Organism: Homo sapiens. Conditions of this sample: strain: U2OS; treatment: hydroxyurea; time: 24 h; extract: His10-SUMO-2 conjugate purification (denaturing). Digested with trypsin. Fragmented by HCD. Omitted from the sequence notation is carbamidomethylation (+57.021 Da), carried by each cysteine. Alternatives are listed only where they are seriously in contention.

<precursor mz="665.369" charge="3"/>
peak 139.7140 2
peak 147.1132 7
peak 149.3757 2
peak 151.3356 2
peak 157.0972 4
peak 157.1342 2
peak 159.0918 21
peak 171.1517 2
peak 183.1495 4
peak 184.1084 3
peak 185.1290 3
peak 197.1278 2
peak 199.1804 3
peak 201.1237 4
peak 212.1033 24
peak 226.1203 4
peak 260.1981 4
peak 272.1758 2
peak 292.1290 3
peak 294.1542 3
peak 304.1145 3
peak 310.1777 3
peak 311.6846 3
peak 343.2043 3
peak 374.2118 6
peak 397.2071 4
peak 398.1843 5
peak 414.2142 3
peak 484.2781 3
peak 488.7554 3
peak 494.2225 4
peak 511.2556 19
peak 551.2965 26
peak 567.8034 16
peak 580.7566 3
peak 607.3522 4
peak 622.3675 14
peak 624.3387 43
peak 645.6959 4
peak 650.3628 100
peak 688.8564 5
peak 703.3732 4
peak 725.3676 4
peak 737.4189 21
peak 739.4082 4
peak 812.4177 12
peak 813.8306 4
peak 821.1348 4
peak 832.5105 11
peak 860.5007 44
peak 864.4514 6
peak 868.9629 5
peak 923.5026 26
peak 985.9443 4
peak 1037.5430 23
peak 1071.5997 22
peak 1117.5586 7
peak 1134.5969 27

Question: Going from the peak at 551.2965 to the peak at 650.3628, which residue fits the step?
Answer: Taking the difference yields 99.0663, in agreement with valine (V), residue mass 99.0684.

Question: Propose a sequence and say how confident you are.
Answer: [Carbamyl]-LLSHGVPLPNWLINSYK
Confidence: confident

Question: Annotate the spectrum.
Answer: y1 at 147.11; b1 at 157.10; W immonium at 159.09; internal PN-CO at 184.11; internal VP at 197.13; internal LS at 201.12; internal PN at 212.10; internal HGV at 294.15; y2 at 310.18; b7^2+ at 374.21; y3 at 397.21; internal PNW at 398.18; internal NWL at 414.21; y4-NH3 at 494.22; y4 at 511.26; b5 at 551.30; y9^2+ at 567.80; a6 at 622.37; y5 at 624.34; b6 at 650.36; y6 at 737.42; a8 at 832.51; b8 at 860.50; y7 at 923.50; y8 at 1037.54; b10 at 1071.60; y9-NH3 at 1117.56; y9 at 1134.60

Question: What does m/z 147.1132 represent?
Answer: m/z 147.1132 is labelled y1, which refers to the last residue (K), charge 1+.

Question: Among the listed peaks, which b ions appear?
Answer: b1, b5, b6, b7, b8 and b10.